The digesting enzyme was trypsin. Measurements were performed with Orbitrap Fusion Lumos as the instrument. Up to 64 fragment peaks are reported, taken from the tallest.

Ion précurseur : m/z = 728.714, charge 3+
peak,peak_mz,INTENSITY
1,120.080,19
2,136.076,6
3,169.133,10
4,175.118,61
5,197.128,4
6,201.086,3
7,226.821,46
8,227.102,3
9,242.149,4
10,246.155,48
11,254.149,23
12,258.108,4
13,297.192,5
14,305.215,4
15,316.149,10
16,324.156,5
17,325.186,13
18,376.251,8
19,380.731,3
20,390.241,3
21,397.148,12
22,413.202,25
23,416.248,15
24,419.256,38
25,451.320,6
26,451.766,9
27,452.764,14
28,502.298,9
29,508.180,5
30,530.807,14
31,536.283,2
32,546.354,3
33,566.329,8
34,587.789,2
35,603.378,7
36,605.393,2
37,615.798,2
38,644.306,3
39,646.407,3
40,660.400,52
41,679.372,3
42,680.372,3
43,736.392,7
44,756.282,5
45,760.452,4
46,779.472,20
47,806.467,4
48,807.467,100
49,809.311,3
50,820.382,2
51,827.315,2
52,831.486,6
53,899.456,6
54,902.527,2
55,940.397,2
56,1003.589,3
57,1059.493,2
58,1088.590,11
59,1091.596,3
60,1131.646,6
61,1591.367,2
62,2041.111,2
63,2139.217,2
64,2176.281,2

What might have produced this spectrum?
1. [TMTpro]-ALGGGFPVGALLATEEC[Trioxidation]AR [90%]

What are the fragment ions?
imm(F) at 120.080, PV-CO internal at 169.133, y1 at 175.118, PV internal at 197.128, GAL internal at 242.149, y2 at 246.155, PVG internal at 254.149, intact tag at 305.215, PVGA internal at 325.186, b1 at 376.251, y3 at 397.148, y4-H2O at 508.180, b3 at 546.354, b4 at 603.378, b5 at 660.400, y6 at 756.282, a6 at 779.472, b6 at 807.467, y7-H2O at 809.311, y7 at 827.315, y8 at 940.397, b8 at 1003.589, b10 at 1131.646